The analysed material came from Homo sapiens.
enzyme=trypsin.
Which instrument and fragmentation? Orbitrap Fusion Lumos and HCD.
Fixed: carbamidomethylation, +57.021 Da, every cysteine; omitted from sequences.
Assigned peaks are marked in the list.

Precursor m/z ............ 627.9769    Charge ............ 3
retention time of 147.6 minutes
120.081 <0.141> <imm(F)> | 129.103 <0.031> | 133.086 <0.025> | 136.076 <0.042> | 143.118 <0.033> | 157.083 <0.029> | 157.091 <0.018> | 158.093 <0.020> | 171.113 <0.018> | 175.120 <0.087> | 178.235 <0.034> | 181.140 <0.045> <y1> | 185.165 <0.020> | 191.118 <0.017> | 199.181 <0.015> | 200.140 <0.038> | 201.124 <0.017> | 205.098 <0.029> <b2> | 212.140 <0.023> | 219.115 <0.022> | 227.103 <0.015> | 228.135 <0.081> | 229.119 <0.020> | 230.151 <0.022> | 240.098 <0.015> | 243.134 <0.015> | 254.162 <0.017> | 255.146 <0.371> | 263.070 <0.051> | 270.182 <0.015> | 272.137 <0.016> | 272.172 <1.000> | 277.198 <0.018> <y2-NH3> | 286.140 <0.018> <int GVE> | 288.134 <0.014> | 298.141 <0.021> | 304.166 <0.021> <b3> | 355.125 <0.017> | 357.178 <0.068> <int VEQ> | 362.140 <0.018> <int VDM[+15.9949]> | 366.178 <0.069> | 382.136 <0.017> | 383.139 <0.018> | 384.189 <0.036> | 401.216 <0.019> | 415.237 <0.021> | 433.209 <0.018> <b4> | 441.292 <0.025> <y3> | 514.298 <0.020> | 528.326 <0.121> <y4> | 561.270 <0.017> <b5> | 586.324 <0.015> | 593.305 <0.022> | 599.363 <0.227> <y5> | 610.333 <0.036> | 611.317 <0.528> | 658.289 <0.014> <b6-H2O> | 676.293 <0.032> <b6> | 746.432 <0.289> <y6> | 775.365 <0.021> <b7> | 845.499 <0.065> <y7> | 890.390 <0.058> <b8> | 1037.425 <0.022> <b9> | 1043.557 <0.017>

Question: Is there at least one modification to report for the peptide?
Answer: Yes, the peptide carries oxidation on M9 and a heavy SILAC label on R16.

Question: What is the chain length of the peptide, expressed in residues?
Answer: Peptide length = 16 residues.

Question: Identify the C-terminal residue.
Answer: Residue: arginine (R).

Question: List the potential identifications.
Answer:
1. FGVEQDVDM[+15.9949]VFASFIR[+6.0201] 99%

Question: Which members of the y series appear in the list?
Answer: y1, y3, y4, y5, y6 and y7.

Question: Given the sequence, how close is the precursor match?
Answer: The deviation from the calculated m/z of 627.9764 is +0.8 ppm.